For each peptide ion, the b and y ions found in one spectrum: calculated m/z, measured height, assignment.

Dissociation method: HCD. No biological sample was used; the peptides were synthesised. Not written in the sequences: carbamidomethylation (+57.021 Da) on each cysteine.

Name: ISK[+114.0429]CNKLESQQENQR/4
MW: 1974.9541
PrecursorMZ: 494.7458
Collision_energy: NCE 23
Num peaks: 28
175.119 6 y1
201.123 4 b2
209.114 3 y3^2
273.635 4 y4^2
302.150 1 b4^2
303.178 14 y2
337.664 11 y5^2
417.220 100 y3
423.219 6 b6^2
434.887 26 b10^3
477.573 14 b11^3
479.761 6 b7^2
520.588 8 b12^3
544.282 42 b8^2
546.263 98 y4
587.798 45 b9^2
592.620 3 y13^3
601.288 4 b14^3
621.631 9 y14^3
651.827 72 b10^2
674.322 55 y5
715.856 33 b11^2
717.335 3 b5
780.378 5 b12^2
845.430 3 b6
958.514 2 b7
1087.556 2 b8
1174.589 2 b9

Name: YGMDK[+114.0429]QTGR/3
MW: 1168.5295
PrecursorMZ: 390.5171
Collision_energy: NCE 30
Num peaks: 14
175.119 20 y1
221.092 29 b2
232.140 38 y2
333.188 100 y3
352.133 5 b3
352.196 6 y5^2
409.709 9 y6^2
461.247 59 y4
467.159 9 b4
475.230 20 y7^2
503.740 8 y8^2
703.385 13 y5
709.297 4 b5
818.411 32 y6

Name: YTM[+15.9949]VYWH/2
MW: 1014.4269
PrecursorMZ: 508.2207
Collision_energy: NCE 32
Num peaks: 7
156.077 100 y1
265.118 12 b2
342.156 51 y2
505.219 28 y3
604.288 34 y4
751.323 36 y5
852.371 20 y6

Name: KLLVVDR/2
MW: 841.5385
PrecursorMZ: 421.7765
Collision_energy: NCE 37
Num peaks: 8
175.119 85 y1
242.186 6 b2
290.146 7 y2
355.270 2 b3
389.214 20 y3
488.283 41 y4
601.367 100 y5
714.451 53 y6

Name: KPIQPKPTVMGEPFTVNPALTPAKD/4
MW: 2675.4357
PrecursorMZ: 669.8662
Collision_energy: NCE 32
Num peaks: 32
134.045 5 y1
226.155 16 b2
262.140 39 y2
333.177 8 y3
339.239 13 b3
406.729 66 y8^2
430.230 100 y4
436.244 3 b12^3
463.751 11 y9^2
467.298 18 b4
468.595 2 b13^3
495.311 6 b9^2
531.277 40 y5
551.301 16 b15^3
560.831 10 b10^2
564.350 3 b5
589.342 8 b11^2
644.361 27 y6
653.863 87 b12^2
692.445 5 b6
702.389 19 b13^2
715.398 18 y7
775.924 34 b14^2
812.451 82 y8
826.447 37 b15^2
875.982 11 b16^2
926.494 19 y9
933.003 13 b17^2
989.614 3 b9
1025.563 5 y10
1120.655 2 b10
1306.719 6 b12

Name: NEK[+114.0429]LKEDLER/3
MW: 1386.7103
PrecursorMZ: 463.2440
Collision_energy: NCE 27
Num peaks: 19
175.119 13 y1
209.126 2 y3^2
244.093 6 b2
266.640 1 y4^2
304.162 17 y2
331.161 2 y5^2
364.208 4 b5^2
395.209 30 y6^2
417.246 25 y3
428.730 3 b6^2
451.751 55 y7^2
486.231 10 b3
532.273 32 y4
572.820 81 y8^2
599.315 11 b4
637.341 100 y9^2
661.315 56 y5
789.410 11 y6
902.494 7 y7

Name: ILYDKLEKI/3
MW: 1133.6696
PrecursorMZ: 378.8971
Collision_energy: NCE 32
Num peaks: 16
132.102 49 y1
227.175 23 b2
260.197 88 y2
315.713 12 y5^2
373.226 17 y6^2
373.726 4 b6^2
389.239 59 y3
390.239 12 b3
454.758 45 y7^2
502.324 38 y4
511.300 7 y8^2
630.419 70 y5
633.361 28 b5
745.445 100 y6
746.445 36 b6
908.509 64 y7

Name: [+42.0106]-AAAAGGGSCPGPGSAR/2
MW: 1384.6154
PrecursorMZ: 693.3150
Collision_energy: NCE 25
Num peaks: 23
175.119 15 y1
185.092 36 b2
246.156 6 y2
256.129 86 b3
327.166 55 b4
333.188 4 y3
384.188 29 b5
441.209 24 b6
487.262 9 y5
498.231 19 b7
530.235 10 y12^2
544.284 4 y6
565.754 15 y13^2
585.263 7 b8
601.273 9 y14^2
636.791 7 y15^2
641.337 100 y7
801.367 24 y8
888.399 14 y9
945.421 20 y10
1002.442 30 y11
1059.464 67 y12
1130.501 20 y13

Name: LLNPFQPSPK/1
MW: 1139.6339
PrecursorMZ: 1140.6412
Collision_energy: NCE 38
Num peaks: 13
147.113 11 y1
227.175 37 b2
244.166 100 y2
331.198 23 y3
341.218 34 b3
428.250 52 y4
438.271 11 b4
556.309 4 y5
585.340 5 b5
703.377 3 y6
713.398 4 b6
800.430 21 y7
914.473 3 y8

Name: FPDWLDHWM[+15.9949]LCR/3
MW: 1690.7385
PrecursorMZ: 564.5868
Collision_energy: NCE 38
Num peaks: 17
175.119 78 y1
245.128 34 b2
335.150 40 y2
360.155 21 b3
391.178 9 y5^2
448.234 100 y3
459.707 61 y6^2
517.221 23 y7^2
573.763 32 y8^2
595.269 28 y4
666.802 49 y9^2
724.316 78 y10^2
774.346 10 b6
781.348 94 y5
918.407 51 y6
1033.434 52 y7
1146.518 21 y8

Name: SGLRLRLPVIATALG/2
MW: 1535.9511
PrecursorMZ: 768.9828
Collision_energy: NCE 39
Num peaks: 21
189.123 44 y2
258.145 6 b3
260.160 6 y3
398.761 4 b7^2
414.246 23 b4
447.288 6 b8^2
496.822 43 b9^2
527.330 5 b5
553.364 44 b10^2
588.882 51 b11^2
639.406 100 b12^2
674.925 85 b13^2
683.431 10 b6
696.956 4 y13^2
725.467 4 y14^2
731.467 31 b14^2
992.636 9 b9
1010.636 6 y10
1105.720 5 b10
1123.720 10 y11
1176.758 5 b11

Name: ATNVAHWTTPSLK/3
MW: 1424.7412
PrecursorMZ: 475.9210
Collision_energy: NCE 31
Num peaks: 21
147.113 34 y1
173.092 52 b2
222.644 5 y4^2
260.197 14 y2
287.135 7 b3
347.229 10 y3
386.203 6 b4
444.282 86 y4
485.261 73 y8^2
520.780 58 y9^2
545.329 22 y5
570.314 38 y10^2
594.299 1 b6
627.336 100 y11^2
646.377 39 y6
677.859 51 y12^2
832.456 74 y7
881.426 1 b8
969.515 33 y8
1040.552 24 y9
1139.621 2 y10

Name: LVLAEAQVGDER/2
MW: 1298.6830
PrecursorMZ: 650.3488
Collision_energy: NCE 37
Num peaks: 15
175.119 23 y1
213.160 96 b2
304.162 100 y2
326.244 17 b3
397.281 6 b4
419.188 4 y3
476.210 27 y4
575.278 26 y5
597.361 1 b6
703.337 24 y6
774.374 67 y7
903.417 62 y8
974.454 84 y9
1087.538 81 y10
1186.606 4 y11